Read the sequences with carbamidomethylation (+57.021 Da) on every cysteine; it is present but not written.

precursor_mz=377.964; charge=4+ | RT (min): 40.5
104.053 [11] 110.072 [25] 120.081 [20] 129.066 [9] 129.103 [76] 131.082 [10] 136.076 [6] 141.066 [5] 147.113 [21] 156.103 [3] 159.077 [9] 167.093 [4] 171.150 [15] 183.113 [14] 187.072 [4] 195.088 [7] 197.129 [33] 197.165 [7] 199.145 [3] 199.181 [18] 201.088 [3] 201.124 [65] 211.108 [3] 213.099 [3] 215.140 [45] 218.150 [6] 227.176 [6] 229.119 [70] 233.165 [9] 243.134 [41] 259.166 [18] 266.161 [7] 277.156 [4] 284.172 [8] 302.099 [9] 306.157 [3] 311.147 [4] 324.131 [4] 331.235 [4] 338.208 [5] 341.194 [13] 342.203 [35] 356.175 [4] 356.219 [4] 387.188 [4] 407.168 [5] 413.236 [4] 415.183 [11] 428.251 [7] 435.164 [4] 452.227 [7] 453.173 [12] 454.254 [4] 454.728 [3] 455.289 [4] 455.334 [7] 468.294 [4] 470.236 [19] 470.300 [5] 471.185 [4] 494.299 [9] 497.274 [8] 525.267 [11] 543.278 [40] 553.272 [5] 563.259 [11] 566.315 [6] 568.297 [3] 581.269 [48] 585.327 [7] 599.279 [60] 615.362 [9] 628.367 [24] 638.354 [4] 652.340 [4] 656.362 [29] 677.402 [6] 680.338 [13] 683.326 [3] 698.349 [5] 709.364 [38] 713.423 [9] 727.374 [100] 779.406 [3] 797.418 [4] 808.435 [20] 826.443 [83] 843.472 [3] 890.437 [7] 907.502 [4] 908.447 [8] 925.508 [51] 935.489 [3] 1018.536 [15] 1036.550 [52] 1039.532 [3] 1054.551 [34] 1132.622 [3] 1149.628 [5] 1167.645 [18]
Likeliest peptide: VEILEVVKEEGHK
P(correct): 99%
Lower-ranked matches: none
PTMs: none; Elemental formula: C67H113N17O22; Monoisotopic mass: 1507.8246 Da; Share of listed intensity explained: 68%; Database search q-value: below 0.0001; Protein match: Electron transfer flavoprotein subunit alpha (etfA, A0A0B7GWC8); Neutral mass: 1507.827 Da; Order not fixed by the main ion series: V1-E2
Annotated peaks: 147.113: y1; 284.172: y2; 341.194: y3; 470.236: y4; 599.279: y5; 727.374: y6; 826.443: y7; 925.508: y8; 1054.551: y9; 1167.645: y10; 229.119: b2; 342.203: b3; 455.289: b4; 129.103: y1-18; 266.161: y2-18; 452.227: y4-18; 581.269: y5-18; 709.364: y6-18; 808.435: y7-18; 907.502: y8-18; 454.254: y8-18^2+; 1036.550: y9-18; 1149.628: y10-18; 211.108: b2-18; 566.315: b5-18; 201.124: a2; 159.077: int EG-28; 167.093: int GH-28; 171.150: int VV-28; 187.072: int EG; 195.088: int GH; 199.145: int VV; 199.181: int IL-28; 215.140: int EI-28; 227.176: int IL; 243.134: int EI; 324.131: int EGH; 338.208: int EIL-18; 356.219: int EIL; 387.188: int KEE; 453.173: int EEGH; 110.072: H immonium

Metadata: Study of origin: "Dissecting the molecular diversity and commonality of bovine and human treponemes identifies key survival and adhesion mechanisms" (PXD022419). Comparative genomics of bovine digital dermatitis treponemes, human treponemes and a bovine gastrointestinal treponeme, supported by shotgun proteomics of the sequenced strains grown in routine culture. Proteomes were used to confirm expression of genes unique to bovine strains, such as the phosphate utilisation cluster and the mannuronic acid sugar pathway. Enzymatic digestion was performed using trypsin. The instrument used was Q Exactive.